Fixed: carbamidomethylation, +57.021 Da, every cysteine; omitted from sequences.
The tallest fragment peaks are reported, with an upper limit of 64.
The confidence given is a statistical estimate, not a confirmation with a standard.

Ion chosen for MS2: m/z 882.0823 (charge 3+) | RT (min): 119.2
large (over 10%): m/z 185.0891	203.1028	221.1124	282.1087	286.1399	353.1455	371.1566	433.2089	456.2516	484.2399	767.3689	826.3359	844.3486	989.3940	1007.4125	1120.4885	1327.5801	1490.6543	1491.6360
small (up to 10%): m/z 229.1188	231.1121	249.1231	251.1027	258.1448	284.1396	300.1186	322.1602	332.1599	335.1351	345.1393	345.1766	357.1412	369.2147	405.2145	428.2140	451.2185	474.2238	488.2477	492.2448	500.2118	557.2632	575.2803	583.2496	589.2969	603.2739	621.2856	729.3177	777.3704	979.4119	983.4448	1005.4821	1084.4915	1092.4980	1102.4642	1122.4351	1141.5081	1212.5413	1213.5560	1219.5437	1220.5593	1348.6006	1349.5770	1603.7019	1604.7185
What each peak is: 221.1124 [y2], 322.1602 [y3], 300.1186 [b3], 371.1566 [b4], 484.2399 [b5], 767.3689 [b7], 983.4448 [b9], 1084.4915 [b10], 1141.5081 [b11], 1212.5413 [b12], 1327.5801 [b13], 1490.6543 [b14], 1603.7019 [b15], 203.1028 [y2-H2O], 451.2185 [y4-H2O], 282.1087 [b3-H2O], 353.1455 [b4-H2O], 185.0891 [a2], 229.1188 [internal-VE], 231.1121 [internal-FT-H2O], 249.1231 [internal-FT], 258.1448 [internal-TGV], 284.1396 [internal-PW], 345.1393 [internal-TGAD], 345.1766 [internal-STGV], 369.2147 [internal-PSAI], 405.2145 [internal-TGVF], 500.2118 [internal-PWSE], 1604.7185 [b15 13C]
Candidate peptides:
1) DPSAIPWSETGADYIVESTGVFTTT 99%
Molecular formula: C118H174N26O43; Precursor mass error: +0.9 ppm; Intensity explained: 56%; Cleavages seen: 13 of 24; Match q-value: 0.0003; Neutral mass: 2643.225 Da; Order not fixed by the main ion series: D1-S3, P6-W7, S8-E9, V16-F22

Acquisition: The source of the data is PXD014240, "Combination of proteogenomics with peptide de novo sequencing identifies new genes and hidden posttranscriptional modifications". Biological source: Sordaria macrospora. Experimental condition: strain: R19027 (wild type); genotype: wild type; genome: PRJNA391581; material: mycelium; time: 7 days; medium: BMM liquid medium; method: trypsin digestion, pH 8. Digestion was done with trypsin.